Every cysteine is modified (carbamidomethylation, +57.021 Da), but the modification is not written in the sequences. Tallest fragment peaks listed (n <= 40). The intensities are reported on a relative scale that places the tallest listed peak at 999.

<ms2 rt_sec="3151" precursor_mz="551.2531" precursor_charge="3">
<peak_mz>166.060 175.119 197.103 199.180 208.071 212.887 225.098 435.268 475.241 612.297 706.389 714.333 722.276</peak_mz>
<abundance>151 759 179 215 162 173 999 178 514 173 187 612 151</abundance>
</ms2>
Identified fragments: {"175.12": "y1", "197.10": "a2", "225.10": "b2", "435.27": "y3", "706.39": "y6", "714.33": "y12²⁺"}
Candidate: SHGDRYDDAAEIFR
ID confidence: 0.90
Mods: none
Formula: C70H102N22O25
Mass error: -0.7 ppm
Protein match: Malate synthase A (aceB, A0ACD4B455)
Protein positions: 513-526

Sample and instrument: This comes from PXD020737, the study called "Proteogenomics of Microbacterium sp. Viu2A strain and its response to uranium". Species: Microbacterium sp. Sample conditions: strain: Viu2A. Digestion enzyme: trypsin. MS instrument: Q Exactive HF.